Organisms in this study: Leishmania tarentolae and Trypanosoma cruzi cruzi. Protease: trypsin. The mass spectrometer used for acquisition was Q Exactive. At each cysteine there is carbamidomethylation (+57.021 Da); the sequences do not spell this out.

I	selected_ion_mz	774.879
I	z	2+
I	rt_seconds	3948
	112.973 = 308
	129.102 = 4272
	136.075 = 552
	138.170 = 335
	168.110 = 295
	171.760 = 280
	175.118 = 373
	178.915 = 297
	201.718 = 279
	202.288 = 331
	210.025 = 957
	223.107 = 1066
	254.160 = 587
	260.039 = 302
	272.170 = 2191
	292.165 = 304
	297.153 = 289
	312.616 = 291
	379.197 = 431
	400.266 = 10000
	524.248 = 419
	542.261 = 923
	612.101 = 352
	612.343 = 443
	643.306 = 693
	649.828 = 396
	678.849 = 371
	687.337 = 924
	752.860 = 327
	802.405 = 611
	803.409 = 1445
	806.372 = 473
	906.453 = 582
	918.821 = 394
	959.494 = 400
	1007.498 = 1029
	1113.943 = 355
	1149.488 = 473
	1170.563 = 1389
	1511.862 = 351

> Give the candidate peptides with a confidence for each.
SYKYTYMPDPRK
Posterior probability: 0.99

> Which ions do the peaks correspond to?
400.266 [y3], 612.343 [y5], 906.453 [y7], 1007.498 [y8], 1170.563 [y9], 649.828 [y10^2+], 379.197 [b3], 542.261 [b4], 643.306 [b5], 806.372 [b6], 1149.488 [b9], 129.102 [y1-H2O], 524.248 [b4-H2O], 223.107 [a2], 254.160 [int(PR)], 292.165 [int(YK)], 136.075 [immonium Y]

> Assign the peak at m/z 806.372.
The ion b6 gives the peak at m/z 806.372; it corresponds to the first 6 residues (SYKYTY), charge 1+.

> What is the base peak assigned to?
The ion at m/z 400.266 is y3, corresponding to the last 3 residues (PRK), charge 1+.

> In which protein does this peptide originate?
Small ribosomal subunit protein mS41 (C3747_60g153, A0A2V2UX25, Trypanosoma cruzi), residues 17 to 28 (shared; other genes: 1).